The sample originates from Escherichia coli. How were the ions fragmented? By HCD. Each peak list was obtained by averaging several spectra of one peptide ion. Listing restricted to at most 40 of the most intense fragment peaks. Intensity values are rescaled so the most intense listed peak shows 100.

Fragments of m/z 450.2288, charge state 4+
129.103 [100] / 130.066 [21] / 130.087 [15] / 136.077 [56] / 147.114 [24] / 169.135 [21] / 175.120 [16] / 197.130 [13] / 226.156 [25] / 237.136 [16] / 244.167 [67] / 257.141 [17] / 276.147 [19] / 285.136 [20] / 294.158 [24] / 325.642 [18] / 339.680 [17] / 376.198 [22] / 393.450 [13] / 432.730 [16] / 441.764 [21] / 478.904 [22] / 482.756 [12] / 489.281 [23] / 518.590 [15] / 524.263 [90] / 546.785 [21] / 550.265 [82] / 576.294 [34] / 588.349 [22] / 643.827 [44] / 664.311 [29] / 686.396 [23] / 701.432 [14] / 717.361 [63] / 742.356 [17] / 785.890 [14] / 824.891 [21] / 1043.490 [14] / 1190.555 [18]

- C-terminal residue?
  K = lysine.

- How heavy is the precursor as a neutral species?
  The calculation (m/z − 1.00728) × 4 returns 1796.886 Da.

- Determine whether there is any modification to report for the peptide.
  No.

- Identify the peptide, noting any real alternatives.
  AGVHFGHQTRYWNPK
Confidence: firm, 99%
Runners-up: n/a

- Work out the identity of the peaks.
  m/z 147.114: y_1
m/z 244.167: y_2
m/z 482.756: y_7 2+
m/z 546.785: y_8 2+
m/z 643.827: y_10 2+
m/z 717.361: y_11 2+
m/z 785.890: y_12 2+
m/z 524.263: y_12 3+
m/z 393.450: y_12 4+
m/z 576.294: y_14 3+
m/z 129.103: y_1-H2O
m/z 130.087: y_1-NH3
m/z 226.156: y_2-H2O
m/z 237.136: internal VH
m/z 257.141: internal HF-CO
m/z 285.136: internal HF
m/z 294.158: internal GVH
m/z 136.077: imm Y